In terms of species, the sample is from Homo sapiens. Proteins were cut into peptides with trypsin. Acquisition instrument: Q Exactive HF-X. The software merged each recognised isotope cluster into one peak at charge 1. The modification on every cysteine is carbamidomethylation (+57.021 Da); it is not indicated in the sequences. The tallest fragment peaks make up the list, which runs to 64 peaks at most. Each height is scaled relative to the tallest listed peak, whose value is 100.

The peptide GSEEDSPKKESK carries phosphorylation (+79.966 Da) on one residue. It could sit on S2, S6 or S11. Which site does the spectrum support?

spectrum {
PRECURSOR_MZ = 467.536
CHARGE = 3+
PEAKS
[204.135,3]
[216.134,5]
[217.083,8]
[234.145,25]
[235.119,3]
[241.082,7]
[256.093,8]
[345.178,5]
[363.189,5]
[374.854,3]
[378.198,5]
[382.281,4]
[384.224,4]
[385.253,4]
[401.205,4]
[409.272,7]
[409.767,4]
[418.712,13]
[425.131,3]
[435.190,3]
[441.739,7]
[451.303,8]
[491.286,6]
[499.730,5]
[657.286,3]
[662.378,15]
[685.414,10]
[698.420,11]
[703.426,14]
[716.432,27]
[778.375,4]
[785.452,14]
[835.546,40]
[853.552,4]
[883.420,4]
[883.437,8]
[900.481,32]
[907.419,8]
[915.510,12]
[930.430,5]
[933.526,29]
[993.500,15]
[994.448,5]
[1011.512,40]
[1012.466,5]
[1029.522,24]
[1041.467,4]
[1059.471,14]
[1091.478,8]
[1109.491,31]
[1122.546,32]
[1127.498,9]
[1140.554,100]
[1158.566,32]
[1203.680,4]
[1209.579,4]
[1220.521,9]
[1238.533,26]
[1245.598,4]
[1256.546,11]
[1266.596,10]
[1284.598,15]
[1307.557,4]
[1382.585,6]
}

The modified residue is S6: GSEEDS[Phospho]PKKESK. ion(s): y8^2+ at 499.730, y9 at 1127.498 and y10 at 1256.546 | fits: S6 | does not fit: S2. What is seen for y2 at 234.145, y4 at 491.286 and y6 at 716.432 fits S6 and does not fit S11.

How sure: secure, 99%
Peaks accounted for:
ion	m/z
y2-H2O	216.134
y2	234.145
b3-H2O	256.093
y3-H2O	345.178
y3	363.189
y4	491.286
y8^2+	499.730
y6-H2O	698.420
y6	716.432
y7-H3PO4	785.452
y7	883.420
y8-H3PO4	900.481
y9-H3PO4	1029.522
y9-H2O	1109.491
y9	1127.498
y10-H3PO4	1158.566
y10-H2O	1238.533
y11-H3PO4	1245.598
y10	1256.546